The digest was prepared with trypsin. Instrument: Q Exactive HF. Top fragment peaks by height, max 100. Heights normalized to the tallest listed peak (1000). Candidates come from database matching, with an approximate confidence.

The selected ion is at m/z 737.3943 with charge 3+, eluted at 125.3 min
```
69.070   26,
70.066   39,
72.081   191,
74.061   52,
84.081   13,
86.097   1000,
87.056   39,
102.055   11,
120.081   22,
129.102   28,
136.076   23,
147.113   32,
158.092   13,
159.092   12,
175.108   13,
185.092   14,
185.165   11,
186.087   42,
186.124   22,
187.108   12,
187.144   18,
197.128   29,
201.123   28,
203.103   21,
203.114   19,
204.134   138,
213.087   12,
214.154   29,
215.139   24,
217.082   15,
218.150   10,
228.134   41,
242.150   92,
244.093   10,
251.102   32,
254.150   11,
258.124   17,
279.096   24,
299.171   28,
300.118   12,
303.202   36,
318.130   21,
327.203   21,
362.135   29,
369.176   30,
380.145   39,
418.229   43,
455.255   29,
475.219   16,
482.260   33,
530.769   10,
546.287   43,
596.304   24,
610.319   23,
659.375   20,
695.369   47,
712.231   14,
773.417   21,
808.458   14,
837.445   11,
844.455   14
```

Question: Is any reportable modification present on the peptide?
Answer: Nope.

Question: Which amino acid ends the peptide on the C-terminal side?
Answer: It is lysine (K).

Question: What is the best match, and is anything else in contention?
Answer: AGIPDGVINVITTDANLQDVGK
Probability: 99%
Other contenders: -

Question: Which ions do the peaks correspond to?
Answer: 70.07 (imm. P) | 72.08 (imm. V) | 74.06 (y1(2+)) | 84.08 (imm. K-NH3) | 86.10 (imm. L/I) | 87.06 (imm. N) | 129.10 (y1-H2O) | 147.11 (y1) | 158.09 (AN-CO internal) | 175.11 (TT-CO internal) | 185.09 (PD-CO internal) | 186.09 (AN internal) | 186.12 (y2-H2O) | 187.11 (y2-NH3) | 187.14 (IT-CO internal) | 197.13 (IT-H2O internal) | 203.10 (TT internal) | 204.13 (y2) | 213.09 (PD internal) | 214.15 (a3) | 215.14 (IT internal) | 217.08 (TD internal) | 228.13 (IN internal) | 242.15 (b3) | 244.09 (QD internal) | 299.17 (ANL internal) | 300.12 (TTD-H2O internal) | 303.20 (y3) | 318.13 (TTD internal) | 327.20 (VIN internal) | 369.18 (PDGV internal) | 418.23 (y4) | 482.26 (PDGVI internal) | 530.77 (y10(2+)) | 546.29 (y5) | 596.30 (PDGVIN internal) | 610.32 (b7) | 659.38 (y6) | 773.42 (y7) | 837.45 (b9) | 844.46 (y8)

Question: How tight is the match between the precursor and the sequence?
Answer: The calculated value is m/z 737.3936, and the resulting error is +0.9 ppm.

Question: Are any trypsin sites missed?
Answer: There are none.